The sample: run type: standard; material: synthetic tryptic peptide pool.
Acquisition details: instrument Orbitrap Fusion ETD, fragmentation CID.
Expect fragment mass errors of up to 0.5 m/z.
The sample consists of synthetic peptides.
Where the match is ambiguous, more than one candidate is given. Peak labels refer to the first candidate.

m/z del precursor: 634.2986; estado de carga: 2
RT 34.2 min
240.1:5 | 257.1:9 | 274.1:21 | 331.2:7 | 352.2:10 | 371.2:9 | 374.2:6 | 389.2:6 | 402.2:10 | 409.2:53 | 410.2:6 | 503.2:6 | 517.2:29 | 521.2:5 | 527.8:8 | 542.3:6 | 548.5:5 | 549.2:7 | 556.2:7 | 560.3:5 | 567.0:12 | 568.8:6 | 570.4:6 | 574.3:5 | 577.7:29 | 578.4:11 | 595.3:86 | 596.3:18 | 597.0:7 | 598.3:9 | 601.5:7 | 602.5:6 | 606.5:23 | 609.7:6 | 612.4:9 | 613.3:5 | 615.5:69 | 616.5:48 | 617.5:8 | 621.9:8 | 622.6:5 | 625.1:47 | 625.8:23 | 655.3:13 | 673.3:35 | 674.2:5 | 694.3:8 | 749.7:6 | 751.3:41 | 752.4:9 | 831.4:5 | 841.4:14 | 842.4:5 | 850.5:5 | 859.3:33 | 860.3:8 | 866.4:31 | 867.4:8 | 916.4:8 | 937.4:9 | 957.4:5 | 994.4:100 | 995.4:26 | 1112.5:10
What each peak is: 257.1 -> b2-NH3 | 274.1 -> b2 | 331.2 -> b3 | 352.2 -> y3 | 374.2 -> a4 | 402.2 -> b4 | 409.2 -> y4 | 410.2 -> y4 13C | 517.2 -> b5 | 556.2 -> b6-H2O | 574.3 -> b6 | 577.7 -> y11^2 | 595.3 -> y5 | 596.3 -> y5 13C | 625.1 -> precursor-H2O^2 | 655.3 -> b7-H2O | 673.3 -> b7 | 674.2 -> b7 13C | 694.3 -> y6 | 751.3 -> y7 | 752.4 -> y7 13C | 831.4 -> a8 | 841.4 -> b8-H2O | 842.4 -> b8-H2O 13C | 859.3 -> b8 | 860.3 -> b8 13C | 866.4 -> y8 | 867.4 -> y8 13C | 916.4 -> b9 | 937.4 -> y9 | 994.4 -> y10 | 1112.5 -> b11
Peptide call: LC(cam)GADGVWGPVH
How sure: 99%
Monoisotopic mass: 1266.5815 Da
Precursor error: +0.9 ppm
Cleavages seen: 10 of 11
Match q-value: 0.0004